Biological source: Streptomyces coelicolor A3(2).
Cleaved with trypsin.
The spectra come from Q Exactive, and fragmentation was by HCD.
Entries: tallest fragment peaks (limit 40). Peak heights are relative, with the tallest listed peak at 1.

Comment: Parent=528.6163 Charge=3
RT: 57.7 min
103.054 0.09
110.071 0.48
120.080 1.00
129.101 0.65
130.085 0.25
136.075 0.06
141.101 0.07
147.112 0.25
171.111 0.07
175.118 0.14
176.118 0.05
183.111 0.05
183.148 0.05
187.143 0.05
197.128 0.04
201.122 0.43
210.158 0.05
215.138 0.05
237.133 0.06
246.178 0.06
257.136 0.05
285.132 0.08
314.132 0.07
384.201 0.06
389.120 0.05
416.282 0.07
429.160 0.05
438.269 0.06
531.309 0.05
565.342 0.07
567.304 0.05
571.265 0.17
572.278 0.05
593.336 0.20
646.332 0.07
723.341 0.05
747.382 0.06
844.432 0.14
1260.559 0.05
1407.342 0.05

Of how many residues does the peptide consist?
Residue count: 14.

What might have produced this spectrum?
- DLKVHFPTDDGLVK (near certain)

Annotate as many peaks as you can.
147.11 (y(1)) | 246.18 (y(2)) | 416.28 (y(4)) | 531.31 (y(5)) | 646.33 (y(6)) | 747.38 (y(7)) | 844.43 (y(8)) | 593.34 (b(5)) | 129.10 (y(1)-H2O) | 130.09 (y(1)-NH3) | 438.27 (b(4)-H2O) | 201.12 (a(2)) | 565.34 (a(5)) | 171.11 (internal-GL) | 237.13 (internal-VH) | 257.14 (internal-HF-CO) | 285.13 (internal-HF) | 314.13 (internal-PTD) | 384.20 (internal-VHF) | 429.16 (internal-PTDD) | 110.07 (imm(H)) | 120.08 (imm(F))

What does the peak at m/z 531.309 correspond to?
The ion observed at m/z 531.309 is y(5). It represents the last 5 residues (DGLVK), charge 1+.

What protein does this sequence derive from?
Oligopeptide ABC transporter ATP-binding protein (SCO5479, O86574), residues 29 to 42.